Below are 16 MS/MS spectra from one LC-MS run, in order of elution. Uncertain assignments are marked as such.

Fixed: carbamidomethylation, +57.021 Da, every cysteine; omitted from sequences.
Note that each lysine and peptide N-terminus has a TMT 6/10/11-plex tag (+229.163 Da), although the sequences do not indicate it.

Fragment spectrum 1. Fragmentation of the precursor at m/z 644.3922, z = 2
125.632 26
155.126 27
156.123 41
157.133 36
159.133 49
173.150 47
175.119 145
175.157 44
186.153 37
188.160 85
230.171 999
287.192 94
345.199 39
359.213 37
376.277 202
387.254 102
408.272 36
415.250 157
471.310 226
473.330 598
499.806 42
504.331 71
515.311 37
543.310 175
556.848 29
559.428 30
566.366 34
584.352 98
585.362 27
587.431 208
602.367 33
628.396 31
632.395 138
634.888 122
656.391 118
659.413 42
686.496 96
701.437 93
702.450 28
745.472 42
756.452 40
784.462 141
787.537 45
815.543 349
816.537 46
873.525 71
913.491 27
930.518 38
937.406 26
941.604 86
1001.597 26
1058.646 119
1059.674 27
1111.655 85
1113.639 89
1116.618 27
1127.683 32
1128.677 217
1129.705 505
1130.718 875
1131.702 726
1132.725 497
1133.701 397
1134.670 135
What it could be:
1. GQQLQQK	99%
Formula: C50[13C]8H100N14[15N]2O16
Error: -1.1 ppm
Explained intensity: 25%
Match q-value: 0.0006
Source protein: Secernin-2 (SCRN2, Q96FV2)
Residues: 376-382
Precursor neutral mass: 1286.770 Da
Matched peaks: 230.171: whole tag | 287.192: b_1 | 376.277: y_1 | 387.254: a_2 | 415.250: b_2 | 504.331: y_2 | 515.311: a_3 | 543.310: b_3 | 628.396: a_4 | 632.395: y_3 | 656.391: b_4 | 745.472: y_4 | 784.462: b_5 | 1001.597: y_6

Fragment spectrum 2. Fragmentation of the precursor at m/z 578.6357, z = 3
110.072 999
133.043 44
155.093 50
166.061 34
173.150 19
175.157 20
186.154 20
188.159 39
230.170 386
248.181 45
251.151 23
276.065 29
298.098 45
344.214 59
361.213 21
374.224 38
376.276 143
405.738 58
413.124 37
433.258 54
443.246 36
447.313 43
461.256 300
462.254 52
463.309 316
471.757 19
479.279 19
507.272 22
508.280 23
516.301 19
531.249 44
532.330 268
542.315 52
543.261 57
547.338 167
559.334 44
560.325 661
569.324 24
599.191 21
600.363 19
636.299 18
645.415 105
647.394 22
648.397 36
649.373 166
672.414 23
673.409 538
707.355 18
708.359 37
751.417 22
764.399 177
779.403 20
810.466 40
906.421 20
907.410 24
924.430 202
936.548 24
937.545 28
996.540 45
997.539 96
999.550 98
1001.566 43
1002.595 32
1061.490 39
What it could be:
1. GSSVIHCDADSK	99%
Formula: C66[13C]8H122N18[15N]2O25S
Error: +1.9 ppm
Explained intensity: 78%
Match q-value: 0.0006
Source protein: C4b-binding protein alpha chain (C4BPA, P04003)
Residues: 275-286
Precursor neutral mass: 1732.885 Da
Matched peaks: 110.072: imm H | 133.043: imm C(cam) | 230.170: whole tag | 251.151: IH internal | 276.065: CD internal | 298.098: HC internal | 374.224: b_2 | 376.276: y_1 | 405.738: b_6++ | 413.124: HCD internal | 433.258: a_3 | 443.246: b_3-H2O | 461.256: b_3 | 463.309: y_2 | 531.249: y_7++ | 532.330: a_4 | 542.315: b_4-H2O | 560.325: b_4 | 636.299: b_10++ | 645.415: a_5 | 649.373: y_4 | 673.409: b_5 | 764.399: y_5 | 810.466: b_6 | 906.421: y_6-H2O | 907.410: y_6-NH3 | 924.430: y_6 | 1061.490: y_7

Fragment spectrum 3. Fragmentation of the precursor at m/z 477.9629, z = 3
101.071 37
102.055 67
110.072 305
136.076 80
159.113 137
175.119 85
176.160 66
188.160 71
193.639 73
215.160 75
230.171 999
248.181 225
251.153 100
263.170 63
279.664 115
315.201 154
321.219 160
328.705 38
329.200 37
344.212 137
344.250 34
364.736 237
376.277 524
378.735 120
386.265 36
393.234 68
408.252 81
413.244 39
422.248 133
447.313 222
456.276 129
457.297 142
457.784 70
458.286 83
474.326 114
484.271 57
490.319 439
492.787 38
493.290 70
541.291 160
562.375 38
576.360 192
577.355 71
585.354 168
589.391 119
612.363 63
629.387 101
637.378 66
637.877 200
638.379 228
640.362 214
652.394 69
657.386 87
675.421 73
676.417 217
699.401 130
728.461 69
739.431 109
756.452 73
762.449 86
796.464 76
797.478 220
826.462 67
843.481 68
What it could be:
1. RDGVVSVNK	99%
Formula: C56[13C]8H112N16[15N]2O18
Error: +4.0 ppm
Explained intensity: 46%
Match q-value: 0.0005
Source protein: Nidogen-2 (NID2, Q14112)
Residues: 1335-1343
Precursor neutral mass: 1430.867 Da
Matched peaks: 193.639: b_1++ | 230.171: whole tag | 251.153: b_2++ | 279.664: b_3++ | 329.200: b_4++ | 376.277: y_1 | 378.735: b_5++ | 386.265: b_1 | 413.244: b_6-H2O++ | 422.248: b_6++ | 457.784: y_7-NH3++ | 484.271: b_2-NH3 | 490.319: y_2 | 541.291: b_3-NH3 | 589.391: y_3 | 640.362: b_4-NH3 | 657.386: b_4 | 676.417: y_4 | 728.461: a_5 | 739.431: b_5-NH3 | 756.452: b_5 | 826.462: b_6-NH3 | 843.481: b_6

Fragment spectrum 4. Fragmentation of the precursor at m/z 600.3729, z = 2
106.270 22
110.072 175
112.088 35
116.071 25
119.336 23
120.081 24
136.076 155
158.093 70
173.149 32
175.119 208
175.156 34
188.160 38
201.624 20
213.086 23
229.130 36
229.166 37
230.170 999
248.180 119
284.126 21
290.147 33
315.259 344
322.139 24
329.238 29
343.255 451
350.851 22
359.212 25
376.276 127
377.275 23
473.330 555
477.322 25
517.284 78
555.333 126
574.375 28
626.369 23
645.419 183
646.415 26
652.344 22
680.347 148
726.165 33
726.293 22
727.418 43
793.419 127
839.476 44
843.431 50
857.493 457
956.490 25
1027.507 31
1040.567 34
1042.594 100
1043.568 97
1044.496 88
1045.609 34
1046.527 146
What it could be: no peptide assigned
Precursor neutral mass: 1198.731 Da

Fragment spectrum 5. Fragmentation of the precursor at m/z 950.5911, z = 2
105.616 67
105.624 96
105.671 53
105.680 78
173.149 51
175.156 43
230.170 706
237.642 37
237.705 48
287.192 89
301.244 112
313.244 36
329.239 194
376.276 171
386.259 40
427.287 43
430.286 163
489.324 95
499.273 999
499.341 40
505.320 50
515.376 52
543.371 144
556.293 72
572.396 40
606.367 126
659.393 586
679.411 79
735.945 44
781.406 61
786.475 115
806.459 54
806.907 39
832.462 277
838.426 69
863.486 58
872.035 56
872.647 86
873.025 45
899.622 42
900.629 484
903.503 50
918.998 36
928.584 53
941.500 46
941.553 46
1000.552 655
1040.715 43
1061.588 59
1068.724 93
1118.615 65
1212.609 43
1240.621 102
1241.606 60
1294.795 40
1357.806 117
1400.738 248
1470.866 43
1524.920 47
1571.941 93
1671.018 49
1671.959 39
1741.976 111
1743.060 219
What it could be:
1. VTIKPAPETEK	99%
Formula: C78[13C]12H153N16[15N]3O24
Error: +1.4 ppm
Explained intensity: 48%
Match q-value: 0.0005
Source protein: Complement C3 (C3, P01024)
Residues: 1365-1375
Precursor neutral mass: 1899.168 Da
Matched peaks: 230.170: whole tag | 301.244: a_1 | 329.239: b_1 | 376.276: y_1 | 430.286: b_2 | 499.341: b_5++ | 505.320: y_2 | 515.376: a_3 | 543.371: b_3 | 572.396: TIK internal | 606.367: y_3 | 679.411: y_8++ | 735.945: y_9++ | 786.475: y_10++ | 832.462: y_5 | 900.629: b_4 | 903.503: y_6 | 1000.552: y_7 | 1068.724: b_6 | 1357.806: y_8 | 1524.920: b_10 | 1571.941: y_10

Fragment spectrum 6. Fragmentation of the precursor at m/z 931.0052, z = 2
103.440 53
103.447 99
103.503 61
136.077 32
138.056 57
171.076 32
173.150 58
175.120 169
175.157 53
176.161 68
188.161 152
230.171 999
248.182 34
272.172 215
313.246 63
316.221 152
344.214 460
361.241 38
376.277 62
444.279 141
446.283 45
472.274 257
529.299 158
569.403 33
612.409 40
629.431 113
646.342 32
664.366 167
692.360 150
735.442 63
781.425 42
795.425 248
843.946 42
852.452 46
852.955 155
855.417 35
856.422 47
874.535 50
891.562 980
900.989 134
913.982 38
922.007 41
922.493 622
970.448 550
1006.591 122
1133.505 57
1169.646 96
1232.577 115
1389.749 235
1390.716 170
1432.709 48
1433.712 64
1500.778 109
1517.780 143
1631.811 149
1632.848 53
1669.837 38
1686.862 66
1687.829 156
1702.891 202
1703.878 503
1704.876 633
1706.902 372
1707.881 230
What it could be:
1. NQGYYDYVKPR	99%
Formula: C80[13C]8H131N19[15N]2O23
Error: +1.2 ppm
Explained intensity: 62%
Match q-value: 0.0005
Source protein: 2-oxoglutarate dehydrogenase complex component E1 (OGDH, Q02218)
Residues: 962-972
Precursor neutral mass: 1859.996 Da
Matched peaks: 136.077: imm Y | 175.120: y_1 | 230.171: whole tag | 272.172: y_2 | 316.221: a_1 | 344.214: b_1 | 444.279: a_2 | 446.283: y_5++ | 472.274: b_2 | 529.299: b_3 | 612.409: y_3-NH3 | 629.431: y_3 | 664.366: a_4 | 692.360: b_4 | 795.425: b_9++ | 843.946: b_10++ | 855.417: b_5 | 874.535: y_5-NH3 | 891.562: y_5 | 922.007: precursor-H2O++ | 922.493: precursor-NH3++ | 970.448: b_6 | 1006.591: y_6 | 1133.505: b_7 | 1169.646: y_7 | 1232.577: b_8 | 1389.749: y_9 | 1500.778: y_10-NH3 | 1517.780: y_10 | 1669.837: b_10-NH3 | 1686.862: b_10

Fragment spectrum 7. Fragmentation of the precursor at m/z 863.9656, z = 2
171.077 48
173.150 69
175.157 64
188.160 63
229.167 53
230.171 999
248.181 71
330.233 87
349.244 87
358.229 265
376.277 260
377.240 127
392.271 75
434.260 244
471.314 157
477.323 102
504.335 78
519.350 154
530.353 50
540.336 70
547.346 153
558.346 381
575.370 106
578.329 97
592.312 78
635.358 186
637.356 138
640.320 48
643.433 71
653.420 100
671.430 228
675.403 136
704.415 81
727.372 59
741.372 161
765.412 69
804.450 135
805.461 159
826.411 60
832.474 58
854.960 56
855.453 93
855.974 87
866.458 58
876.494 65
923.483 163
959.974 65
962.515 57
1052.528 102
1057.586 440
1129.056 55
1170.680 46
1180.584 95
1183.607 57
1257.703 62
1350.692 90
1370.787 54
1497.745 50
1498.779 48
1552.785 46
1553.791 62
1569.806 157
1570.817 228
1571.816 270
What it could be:
1. FGIQEGTQCTK	99%
Formula: C69[13C]8H125N17[15N]2O23S
Error: +2.4 ppm
Explained intensity: 41%
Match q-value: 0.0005
Source protein: Collectin-12 (COLEC12, Q5KU26)
Residues: 19-29
Precursor neutral mass: 1725.917 Da
Matched peaks: 230.171: whole tag | 349.244: a_1 | 376.277: y_1 | 377.240: b_1 | 434.260: b_2 | 477.323: y_2 | 519.350: a_3 | 547.346: b_3 | 637.356: y_3 | 675.403: b_4 | 765.412: y_4 | 804.450: b_5 | 854.960: precursor-H2O++ | 855.453: precursor-NH3++ | 866.458: y_5 | 923.483: y_6 | 962.515: b_7 | 1052.528: y_7 | 1180.584: y_8 | 1350.692: y_10

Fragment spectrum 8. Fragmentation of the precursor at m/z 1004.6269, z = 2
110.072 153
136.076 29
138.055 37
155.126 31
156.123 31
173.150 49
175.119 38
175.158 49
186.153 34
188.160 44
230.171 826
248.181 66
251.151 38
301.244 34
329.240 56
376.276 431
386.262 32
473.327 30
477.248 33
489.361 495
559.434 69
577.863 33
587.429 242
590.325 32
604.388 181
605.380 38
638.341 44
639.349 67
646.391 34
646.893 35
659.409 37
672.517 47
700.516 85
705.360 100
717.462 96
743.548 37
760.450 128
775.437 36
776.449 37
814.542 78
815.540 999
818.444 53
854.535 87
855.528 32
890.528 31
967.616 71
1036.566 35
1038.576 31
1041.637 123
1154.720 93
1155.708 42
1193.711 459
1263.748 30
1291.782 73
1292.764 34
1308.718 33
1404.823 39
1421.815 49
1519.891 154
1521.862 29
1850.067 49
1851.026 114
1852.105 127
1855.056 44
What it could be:
1. KLDPELHLDIK	99%
Formula: C84[13C]12H161N18[15N]3O24
Error: +2.8 ppm
Explained intensity: 74%
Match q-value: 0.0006
Source protein: Interleukin enhancer-binding factor 2 (ILF2, Q12905)
Residues: 186-196
Precursor neutral mass: 2007.239 Da
Matched peaks: 110.072: imm H | 230.171: whole tag | 251.151: LH internal | 376.276: y_1 | 477.248: PELH internal | 489.361: y_2 | 559.434: a_1 | 577.863: b_6++ | 587.429: b_1 | 604.388: y_3 | 646.391: b_7++ | 646.893: b_7++ isotope | 672.517: a_2 | 700.516: b_2 | 705.360: PELHLD internal | 760.450: b_9++ | 815.540: b_3 | 854.535: y_5 | 967.616: y_6 | 1041.637: b_5 | 1154.720: b_6 | 1193.711: y_8 | 1291.782: b_7 | 1421.815: y_10 | 1519.891: b_9

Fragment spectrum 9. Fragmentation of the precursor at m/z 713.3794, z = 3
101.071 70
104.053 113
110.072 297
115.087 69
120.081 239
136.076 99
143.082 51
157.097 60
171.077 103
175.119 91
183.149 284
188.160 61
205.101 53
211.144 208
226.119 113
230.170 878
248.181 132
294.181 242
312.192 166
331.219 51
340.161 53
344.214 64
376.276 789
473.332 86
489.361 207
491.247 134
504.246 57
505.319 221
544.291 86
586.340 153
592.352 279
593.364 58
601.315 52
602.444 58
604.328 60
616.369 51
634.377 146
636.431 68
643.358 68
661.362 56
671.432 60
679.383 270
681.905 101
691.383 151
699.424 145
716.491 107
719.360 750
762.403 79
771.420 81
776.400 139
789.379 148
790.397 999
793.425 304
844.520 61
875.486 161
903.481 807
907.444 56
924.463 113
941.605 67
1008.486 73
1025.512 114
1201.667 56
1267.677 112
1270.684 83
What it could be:
1. TCIDALPLTMNSSEK	99%
Formula: C85[13C]8H158N20[15N]2O30S2
Error: -0.0 ppm
Explained intensity: 65%
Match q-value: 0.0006
Source protein: Metalloreductase STEAP4 (STEAP4, Q687X5)
Residues: 4-18
Precursor neutral mass: 2137.116 Da
Matched peaks: 104.053: imm M | 183.149: LP-CO internal | 211.144: LP internal | 230.170: whole tag | 294.181: PLT-H2O internal | 312.192: PLT internal | 331.219: b_1 | 376.276: y_1 | 491.247: b_2 | 505.319: y_2 | 592.352: y_3 | 604.328: b_3 | 679.383: y_4 | 719.360: b_4 | 762.403: a_5 | 776.400: y_5-NH3 | 790.397: b_5 | 793.425: y_5 | 875.486: a_6 | 903.481: b_6 | 907.444: y_6-NH3 | 924.463: y_6 | 1008.486: y_7-NH3 | 1025.512: y_7

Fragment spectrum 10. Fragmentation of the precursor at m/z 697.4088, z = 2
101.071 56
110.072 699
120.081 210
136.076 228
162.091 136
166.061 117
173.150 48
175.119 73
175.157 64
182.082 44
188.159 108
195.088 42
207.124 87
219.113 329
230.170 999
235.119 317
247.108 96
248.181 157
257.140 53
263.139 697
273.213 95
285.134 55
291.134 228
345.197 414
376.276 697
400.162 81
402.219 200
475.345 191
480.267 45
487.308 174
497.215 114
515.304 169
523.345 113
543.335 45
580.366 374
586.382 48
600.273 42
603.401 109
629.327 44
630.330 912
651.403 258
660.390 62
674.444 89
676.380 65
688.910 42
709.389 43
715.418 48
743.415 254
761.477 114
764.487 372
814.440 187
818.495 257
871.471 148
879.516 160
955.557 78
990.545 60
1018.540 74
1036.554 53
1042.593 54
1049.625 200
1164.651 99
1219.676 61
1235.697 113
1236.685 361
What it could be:
1. DGIDLAGFK	99%
Formula: C58[13C]8H106N12[15N]2O18
Error: +0.9 ppm
Explained intensity: 49%
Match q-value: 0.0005
Source protein: Collagen alpha-1(XIV) chain (COL14A1, Q05707)
Residues: 1223-1231
Precursor neutral mass: 1392.803 Da
Matched peaks: 120.081: imm F | 230.170: whole tag | 345.197: b_1 | 376.276: y_1 | 402.219: b_2 | 487.308: a_3 | 515.304: b_3 | 523.345: y_2 | 580.366: y_3 | 630.330: b_4 | 651.403: y_4 | 715.418: a_5 | 743.415: b_5 | 764.487: y_5 | 871.471: b_7 | 879.516: y_6 | 990.545: a_8 | 1018.540: b_8 | 1049.625: y_8

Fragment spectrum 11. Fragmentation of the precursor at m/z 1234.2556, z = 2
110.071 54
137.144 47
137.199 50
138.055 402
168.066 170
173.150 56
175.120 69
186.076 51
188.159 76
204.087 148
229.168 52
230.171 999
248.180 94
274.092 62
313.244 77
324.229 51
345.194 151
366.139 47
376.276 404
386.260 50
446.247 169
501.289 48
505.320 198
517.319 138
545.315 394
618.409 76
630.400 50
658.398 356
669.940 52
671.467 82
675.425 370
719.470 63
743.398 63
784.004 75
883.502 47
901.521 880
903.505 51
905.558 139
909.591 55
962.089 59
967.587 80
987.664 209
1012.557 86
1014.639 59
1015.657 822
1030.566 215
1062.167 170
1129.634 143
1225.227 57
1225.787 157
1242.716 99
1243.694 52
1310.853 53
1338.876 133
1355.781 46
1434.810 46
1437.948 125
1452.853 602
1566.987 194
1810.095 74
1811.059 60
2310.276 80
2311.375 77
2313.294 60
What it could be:
1. DTVIKPLLVEPEGLEK	99%
Formula: C105[13C]12H198N21[15N]3O32
Error: +2.0 ppm
Explained intensity: 76%
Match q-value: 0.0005
Source protein: Alpha-2-macroglobulin (A2M, P01023)
Residues: 897-912
Precursor neutral mass: 2466.497 Da
Matched peaks: 230.171: whole tag | 324.229: PLL internal | 345.194: b_1 | 376.276: y_1 | 446.247: b_2 | 505.320: y_2 | 517.319: a_3 | 545.315: b_3 | 618.409: y_3 | 630.400: a_4 | 658.398: b_4 | 669.940: b_8++ | 671.467: TVIK internal | 675.425: y_4 | 719.470: b_9++ | 784.004: b_10++ | 883.502: y_6-H2O | 901.521: y_6 | 905.558: y_12++ | 987.664: a_5 | 1012.557: y_7-H2O | 1015.657: b_5 | 1030.566: y_7 | 1062.167: y_15++ | 1129.634: y_8 | 1225.787: b_7 | 1242.716: y_9 | 1338.876: b_8 | 1437.948: b_9 | 1452.853: y_11 | 1566.987: b_10 | 1810.095: y_12

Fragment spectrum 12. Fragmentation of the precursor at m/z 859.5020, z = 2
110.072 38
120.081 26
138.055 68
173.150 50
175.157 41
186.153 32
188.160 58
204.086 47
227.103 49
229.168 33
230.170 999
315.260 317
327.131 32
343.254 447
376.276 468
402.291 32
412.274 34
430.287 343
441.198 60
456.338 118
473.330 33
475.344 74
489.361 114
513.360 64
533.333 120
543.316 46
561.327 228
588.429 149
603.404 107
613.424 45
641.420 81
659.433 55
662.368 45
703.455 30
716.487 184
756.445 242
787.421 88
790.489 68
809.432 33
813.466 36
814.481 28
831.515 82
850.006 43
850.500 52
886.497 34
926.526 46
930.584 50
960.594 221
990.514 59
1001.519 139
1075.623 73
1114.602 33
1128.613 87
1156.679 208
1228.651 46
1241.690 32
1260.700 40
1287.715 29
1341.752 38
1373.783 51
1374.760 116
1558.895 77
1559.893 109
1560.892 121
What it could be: not identified
Precursor neutral mass: 1716.989 Da

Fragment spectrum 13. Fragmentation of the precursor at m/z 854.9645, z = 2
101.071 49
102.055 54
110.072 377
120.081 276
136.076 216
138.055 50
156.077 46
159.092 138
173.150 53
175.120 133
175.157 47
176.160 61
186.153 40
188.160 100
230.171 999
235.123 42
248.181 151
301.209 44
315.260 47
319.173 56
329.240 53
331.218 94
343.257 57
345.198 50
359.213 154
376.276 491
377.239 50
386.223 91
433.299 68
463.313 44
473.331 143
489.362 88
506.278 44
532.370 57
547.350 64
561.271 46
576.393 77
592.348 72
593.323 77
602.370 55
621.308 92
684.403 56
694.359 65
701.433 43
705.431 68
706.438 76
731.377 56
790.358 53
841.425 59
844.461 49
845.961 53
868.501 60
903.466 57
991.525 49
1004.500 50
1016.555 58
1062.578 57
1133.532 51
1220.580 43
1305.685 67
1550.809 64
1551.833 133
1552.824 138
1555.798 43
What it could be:
1. EFSTFYESLK	99%
Formula: C75[13C]8H123N13[15N]2O23
Error: +1.1 ppm
Explained intensity: 47%
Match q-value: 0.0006
Source protein: Serine-protein kinase ATM (ATM, Q13315)
Residues: 2139-2148
Precursor neutral mass: 1707.914 Da
Matched peaks: 102.055: imm E | 120.081: imm F | 136.076: imm Y | 230.171: whole tag | 331.218: a_1 | 359.213: b_1 | 376.276: y_1 | 489.362: y_2 | 506.278: b_2 | 576.393: y_3 | 593.323: b_3 | 694.359: b_4 | 705.431: y_4 | 841.425: b_5 | 845.961: precursor-H2O++ | 868.501: y_5 | 1004.500: b_6 | 1133.532: b_7 | 1220.580: b_8
Another precursor seems to contribute: ESGVELFAIGVK/2 at m/z 854.01, with 532.370: y_3 | 731.377: b_5 | 844.461: b_6 | 991.525: b_7

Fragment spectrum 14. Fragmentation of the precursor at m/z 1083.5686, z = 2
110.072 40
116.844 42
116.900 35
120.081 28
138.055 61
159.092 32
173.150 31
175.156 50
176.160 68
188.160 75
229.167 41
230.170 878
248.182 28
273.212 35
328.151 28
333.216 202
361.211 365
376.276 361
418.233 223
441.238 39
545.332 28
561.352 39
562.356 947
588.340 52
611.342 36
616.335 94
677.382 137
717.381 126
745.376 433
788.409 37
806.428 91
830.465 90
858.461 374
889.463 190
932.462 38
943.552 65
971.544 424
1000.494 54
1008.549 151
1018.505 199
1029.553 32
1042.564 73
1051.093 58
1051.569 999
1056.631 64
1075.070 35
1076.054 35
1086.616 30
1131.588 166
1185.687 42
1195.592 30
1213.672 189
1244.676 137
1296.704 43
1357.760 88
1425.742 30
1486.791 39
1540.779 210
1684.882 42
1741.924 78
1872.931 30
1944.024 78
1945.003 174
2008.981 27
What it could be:
1. MGPTELLIEM[Oxidation]EDWK	99%
Formula: C91[13C]8H158N18[15N]2O29S2
Error: +3.3 ppm
Explained intensity: 82%
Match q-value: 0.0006
Source protein: Fibrinogen beta chain (FGB, P02675)
Residues: 335-348
Precursor neutral mass: 2165.123 Da
Matched peaks: 159.092: imm W | 230.170: whole tag | 328.151: PTE internal | 333.216: a_1 | 361.211: b_1 | 376.276: y_1 | 418.233: b_2 | 441.238: PTEL internal | 545.332: y_2-NH3 | 562.356: y_2 | 588.340: a_4 | 616.335: b_4 | 677.382: y_3 | 717.381: a_5 | 745.376: b_5 | 788.409: y_4-H2O | 806.428: y_4 | 830.465: a_6 | 858.461: b_6 | 889.463: y_5-CH4SO | 943.552: a_7 | 971.544: b_7 | 1018.505: y_6-CH4SO | 1051.569: precursor-CH4SO++ | 1131.588: y_7-CH4SO | 1195.592: y_7 | 1213.672: b_9 | 1244.676: y_8-CH4SO | 1296.704: b_10-CH4SO | 1357.760: y_9-CH4SO | 1540.779: b_12-CH4SO | 1741.924: y_13-CH4SO

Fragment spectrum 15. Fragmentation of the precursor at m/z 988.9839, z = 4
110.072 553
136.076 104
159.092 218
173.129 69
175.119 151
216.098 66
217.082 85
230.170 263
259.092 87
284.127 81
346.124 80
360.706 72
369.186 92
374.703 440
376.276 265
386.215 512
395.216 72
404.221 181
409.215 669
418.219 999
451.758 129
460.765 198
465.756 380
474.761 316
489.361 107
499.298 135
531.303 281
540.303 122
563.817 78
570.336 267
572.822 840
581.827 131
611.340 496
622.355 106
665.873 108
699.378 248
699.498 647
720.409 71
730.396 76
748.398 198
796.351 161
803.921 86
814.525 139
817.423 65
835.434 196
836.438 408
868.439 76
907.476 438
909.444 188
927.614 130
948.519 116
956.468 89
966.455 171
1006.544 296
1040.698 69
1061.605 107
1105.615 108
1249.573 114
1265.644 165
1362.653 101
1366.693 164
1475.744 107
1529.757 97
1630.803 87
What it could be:
1. YFAHSILTVSEEEWNTGETYTCVVAHEALPNR	99%
Formula: C173[13C]4H263N44[15N]O56S
Error: +3.1 ppm
Explained intensity: 76%
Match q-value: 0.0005
Source protein: Immunoglobulin heavy constant mu (IGHM, P01871)
Residues: 392-423
Precursor neutral mass: 3951.906 Da
Matched peaks: 110.072: imm H | 136.076: imm Y | 159.092: imm W | 175.119: y_1 | 216.098: NT internal | 217.082: SE internal | 230.170: whole tag | 259.092: EE internal | 346.124: SEE internal | 369.186: y_3-NH3 | 374.703: b_4++ | 386.215: y_3 | 409.215: b_5-H2O++ | 418.219: b_5++ | 465.756: b_6-H2O++ | 474.761: b_6++ | 499.298: y_4 | 531.303: b_7++ | 540.303: b_2 | 570.336: y_5 | 572.822: b_8-H2O++ | 581.827: b_8++ | 611.340: b_3 | 622.355: b_9-H2O++ | 665.873: b_10-H2O++ | 699.378: y_6 | 720.409: a_4 | 748.398: b_4 | 803.921: b_12++ | 817.423: b_5-H2O | 835.434: b_5 | 836.438: y_7 | 868.439: b_13++ | 907.476: y_8 | 948.519: b_6 | 1006.544: y_9 | 1061.605: b_7 | 1105.615: y_10 | 1265.644: y_11 | 1366.693: y_12 | 1529.757: y_13 | 1630.803: y_14

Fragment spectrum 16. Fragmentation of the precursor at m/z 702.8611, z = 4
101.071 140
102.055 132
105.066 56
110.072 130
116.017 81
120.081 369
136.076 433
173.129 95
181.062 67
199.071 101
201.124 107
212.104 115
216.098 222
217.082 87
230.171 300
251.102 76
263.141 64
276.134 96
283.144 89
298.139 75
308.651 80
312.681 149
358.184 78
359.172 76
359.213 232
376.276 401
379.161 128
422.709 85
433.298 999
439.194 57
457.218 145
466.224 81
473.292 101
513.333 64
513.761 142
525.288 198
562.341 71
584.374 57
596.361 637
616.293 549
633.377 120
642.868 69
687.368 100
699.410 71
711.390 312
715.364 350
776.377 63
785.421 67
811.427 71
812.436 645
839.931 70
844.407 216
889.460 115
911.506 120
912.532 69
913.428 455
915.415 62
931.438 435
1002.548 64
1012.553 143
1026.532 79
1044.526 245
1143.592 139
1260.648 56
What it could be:
1. EPCVESLVSQYFQTVTDYGK	99%
Formula: C120[13C]8H196N26[15N]2O40S
Error: +2.1 ppm
Explained intensity: 72%
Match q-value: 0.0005
Source protein: Apolipoprotein A-II (APOA2, P02652)
Residues: 27-46
Precursor neutral mass: 2807.415 Da
Matched peaks: 101.071: imm Q | 102.055: imm E | 120.081: imm F | 136.076: imm Y | 173.129: SL-CO internal | 199.071: ES-H2O internal | 201.124: SL internal | 216.098: SQ internal | 217.082: ES internal | 230.171: whole tag | 276.134: FQ internal | 359.213: b_1 | 376.276: y_1 | 379.161: SQY internal | 433.298: y_2 | 596.361: y_3 | 616.293: b_3 | 687.368: a_4 | 711.390: y_4 | 715.364: b_4 | 812.436: y_5 | 844.407: b_5 | 911.506: y_6 | 913.428: b_6-H2O | 931.438: b_6 | 1012.553: y_7 | 1044.526: b_7 | 1143.592: b_8

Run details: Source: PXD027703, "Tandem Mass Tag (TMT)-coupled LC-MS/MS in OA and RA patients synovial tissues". Sample origin: Homo sapiens. Experimental condition: run type: fraction series; material: synovial tissue; mixed groups: rheumatoid arthritis pools and osteoarthritis pools; extract: high pH reversed-phase peptide fraction. Digested with trypsin. The instrument was Q Exactive, and the fragmentation method was HCD.